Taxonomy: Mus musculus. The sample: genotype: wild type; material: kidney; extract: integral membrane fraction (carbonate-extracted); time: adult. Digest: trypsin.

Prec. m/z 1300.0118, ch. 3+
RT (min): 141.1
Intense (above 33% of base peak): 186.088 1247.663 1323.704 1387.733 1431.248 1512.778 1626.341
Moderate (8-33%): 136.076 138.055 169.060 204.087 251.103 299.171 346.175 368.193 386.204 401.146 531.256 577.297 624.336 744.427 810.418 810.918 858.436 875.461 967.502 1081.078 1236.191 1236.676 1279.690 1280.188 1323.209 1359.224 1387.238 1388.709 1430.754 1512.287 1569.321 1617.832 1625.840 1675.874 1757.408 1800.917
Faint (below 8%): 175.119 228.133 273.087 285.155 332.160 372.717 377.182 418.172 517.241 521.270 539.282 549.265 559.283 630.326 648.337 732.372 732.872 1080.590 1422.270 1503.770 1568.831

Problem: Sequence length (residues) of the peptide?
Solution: Its length is 36 residues.

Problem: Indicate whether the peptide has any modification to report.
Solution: Nope.

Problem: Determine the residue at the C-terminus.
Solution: It is arginine (R).

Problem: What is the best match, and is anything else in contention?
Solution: GQISYVNLYSGASSPTILLSNIGVTDGIAFDWINRR
Match probability: 99%

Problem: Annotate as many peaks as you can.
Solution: 136.08 (Imm-Y), 169.06 (b2-NH3), 175.12 (y1), 186.09 (b2), 285.16 (int. NIG), 299.17 (b3), 368.19 (b4-H2O), 372.72 (y5++), 377.18 (int. YVN), 386.20 (b4), 521.27 (a5), 531.26 (b5-H2O), 539.28 (y8++), 549.27 (b5), 624.34 (y10++), 630.33 (b6-H2O), 648.34 (b6), 732.37 (y12++), 732.87 (y12++ iso1), 744.43 (y5), 810.42 (y14++), 810.92 (y14++ iso1), 858.44 (b8-NH3), 875.46 (b8), 967.50 (y17++), 1080.59 (y19++), 1236.19 (y22++), 1247.66 (y10), 1279.69 (y23++), 1280.19 (y23++ iso1), 1323.21 (y24++), 1387.24 (y26++), 1430.75 (y27++), 1503.77 (y28-NH3++), 1512.29 (y28++), 1568.83 (y29++), 1625.84 (y30++)

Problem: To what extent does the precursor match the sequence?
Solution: Error +1.9 ppm vs. calculated m/z 1300.0093.